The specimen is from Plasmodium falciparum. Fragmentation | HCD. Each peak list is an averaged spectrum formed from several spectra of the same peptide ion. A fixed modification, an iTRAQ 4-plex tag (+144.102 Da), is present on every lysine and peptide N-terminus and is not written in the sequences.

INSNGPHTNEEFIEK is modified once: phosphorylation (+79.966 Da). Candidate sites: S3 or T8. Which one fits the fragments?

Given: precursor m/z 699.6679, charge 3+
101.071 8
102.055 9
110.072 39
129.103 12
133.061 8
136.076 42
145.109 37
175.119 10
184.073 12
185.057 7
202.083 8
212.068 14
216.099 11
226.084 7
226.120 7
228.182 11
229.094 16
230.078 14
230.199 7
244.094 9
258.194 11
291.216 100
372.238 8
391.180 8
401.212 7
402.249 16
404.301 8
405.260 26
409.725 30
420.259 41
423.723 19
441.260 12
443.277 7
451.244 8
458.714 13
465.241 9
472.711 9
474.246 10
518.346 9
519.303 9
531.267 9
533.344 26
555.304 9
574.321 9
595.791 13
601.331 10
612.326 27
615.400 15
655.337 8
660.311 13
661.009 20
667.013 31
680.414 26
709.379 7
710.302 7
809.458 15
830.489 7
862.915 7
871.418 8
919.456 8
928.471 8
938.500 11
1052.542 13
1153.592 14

Result: site S3, INS[Phospho]NGPHTNEEFIEK. The modification must be on S3, not on T8, to fit b7^2+ at 472.711, b5 at 710.302 and y8 at 1153.592.

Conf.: 99%
Assignments: 102.055 = immonium E; 110.072 = immonium H; 145.109 = tag ion; 216.099 = internal TN; 226.084 = internal NE-H2O; 230.199 = a1; 244.094 = internal NE; 258.194 = b1; 291.216 = y1; 372.238 = b2; 402.249 = y2-H2O; 420.259 = y2; 423.723 = b7-H3PO4^2+; 441.260 = b3-H3PO4; 472.711 = b7^2+; 474.246 = b8-H3PO4^2+; 531.267 = b9-H3PO4^2+; 533.344 = y3; 555.304 = b4-H3PO4; 595.791 = b10-H3PO4^2+; 612.326 = b5-H3PO4; 660.311 = b11-H3PO4^2+; 667.013 = precursor-H3PO4^3+; 680.414 = y4; 709.379 = b6-H3PO4; 710.302 = b5; 809.458 = y5; 871.418 = y14-H3PO4^2+; 938.500 = y6; 1052.542 = y7; 1153.592 = y8